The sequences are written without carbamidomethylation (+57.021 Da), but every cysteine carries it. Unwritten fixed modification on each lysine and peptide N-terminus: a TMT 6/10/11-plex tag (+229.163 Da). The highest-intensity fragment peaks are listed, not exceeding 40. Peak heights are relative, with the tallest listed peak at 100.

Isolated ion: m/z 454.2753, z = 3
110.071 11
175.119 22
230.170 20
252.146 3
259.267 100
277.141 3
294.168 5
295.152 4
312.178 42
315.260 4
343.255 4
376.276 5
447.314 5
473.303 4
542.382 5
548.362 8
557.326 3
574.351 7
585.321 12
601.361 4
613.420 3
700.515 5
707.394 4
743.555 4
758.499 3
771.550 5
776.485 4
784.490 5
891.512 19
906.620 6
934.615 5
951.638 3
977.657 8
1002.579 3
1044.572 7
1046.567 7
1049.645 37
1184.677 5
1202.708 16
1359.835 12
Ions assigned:
- 175.119: y1+ +R
- 312.178: y2+ +H
- 343.255: b1+ +L
- 700.515: b2+ +K
- 771.550: b3+ +A
- 934.615: b4+ +Y
- 1049.645: b5+ +D
- 294.168: y2-H2O+
- 295.152: y2-NH3+
- 315.260: a1+
- 743.555: a3+
- 906.620: a4+
- 707.394: int. KAYD
- 110.071: H immonium
- 230.170: intact tag
Top hit: LKAYDHR
Assignment confidence: 0.99
Also possible: none close
Modifications: only the fixed ones
Calculated monoisotopic mass: 1359.8029 Da
Intensity explained: 41%
Bonds covered: 6 of 6
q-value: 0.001
From protein: Small ribosomal subunit protein uS10 (rpsJ, P21471)
Residues: 10-16
Species: Bacillus subtilis
Order not shown by the fragments: none

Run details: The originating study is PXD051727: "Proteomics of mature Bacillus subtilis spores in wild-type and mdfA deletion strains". Species: Bacillus subtilis PY79. The sample: strain: PY79; material: mature spores; extract: high pH reversed-phase peptide fraction; fraction: 5. Protease for the digest: trypsin. Source instrument: Orbitrap Fusion.